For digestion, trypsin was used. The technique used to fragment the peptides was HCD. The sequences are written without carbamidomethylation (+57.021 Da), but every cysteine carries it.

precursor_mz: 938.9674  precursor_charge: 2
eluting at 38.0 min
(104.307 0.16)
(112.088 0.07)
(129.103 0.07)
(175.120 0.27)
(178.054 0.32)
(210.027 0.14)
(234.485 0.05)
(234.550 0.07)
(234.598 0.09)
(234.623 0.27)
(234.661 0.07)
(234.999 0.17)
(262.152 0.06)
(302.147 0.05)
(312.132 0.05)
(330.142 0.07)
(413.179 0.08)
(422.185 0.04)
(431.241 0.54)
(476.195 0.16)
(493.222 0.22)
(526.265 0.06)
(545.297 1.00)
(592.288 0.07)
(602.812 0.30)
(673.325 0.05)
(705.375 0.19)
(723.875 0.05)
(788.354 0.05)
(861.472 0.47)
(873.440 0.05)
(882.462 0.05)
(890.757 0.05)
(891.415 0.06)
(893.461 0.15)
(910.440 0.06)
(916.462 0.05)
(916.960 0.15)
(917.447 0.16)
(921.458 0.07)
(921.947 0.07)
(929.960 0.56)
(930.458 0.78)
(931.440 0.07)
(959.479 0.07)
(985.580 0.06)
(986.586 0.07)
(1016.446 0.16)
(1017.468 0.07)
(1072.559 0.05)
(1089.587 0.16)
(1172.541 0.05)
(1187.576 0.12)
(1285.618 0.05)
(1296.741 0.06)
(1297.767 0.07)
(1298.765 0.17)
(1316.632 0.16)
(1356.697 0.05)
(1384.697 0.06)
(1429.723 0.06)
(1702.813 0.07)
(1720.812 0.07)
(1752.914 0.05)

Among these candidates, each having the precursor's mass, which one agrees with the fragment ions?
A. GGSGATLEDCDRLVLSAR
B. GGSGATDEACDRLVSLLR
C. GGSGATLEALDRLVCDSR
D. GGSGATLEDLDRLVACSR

Result: D, GGSGATLEDLDRLVACSR. Compare the matched b and y ions: 10 for A, 5 for B, 8 for C and 20 for D.

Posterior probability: 0.99
Marked peaks: y1 (175.120), y2 (262.152), y3 (422.185), y4 (493.222), y5 (592.288), y6 (705.375), y7 (861.472), y9 (1089.587), y9²⁺ (545.297), y10²⁺ (602.812), y12²⁺ (723.875), y17²⁺ (910.440), b5 (330.142), b8 (673.325), b9 (788.354), b11 (1016.446), b12 (1172.541), b13 (1285.618), b14 (1384.697), b17 (1702.813), y4-NH3 (476.195), y8-NH3 (959.479), y9-NH3 (1072.559), y10-NH3 (1187.576), y11-NH3 (1316.632), y12-NH3 (1429.723), y16-NH3²⁺ (873.440), b5-H2O (312.132), b6-H2O (413.179), b7-H2O (526.265), a5 (302.147), precursor-H2O²⁺ (929.960), precursor-NH3²⁺ (930.458), imm. R-NH3 (112.088)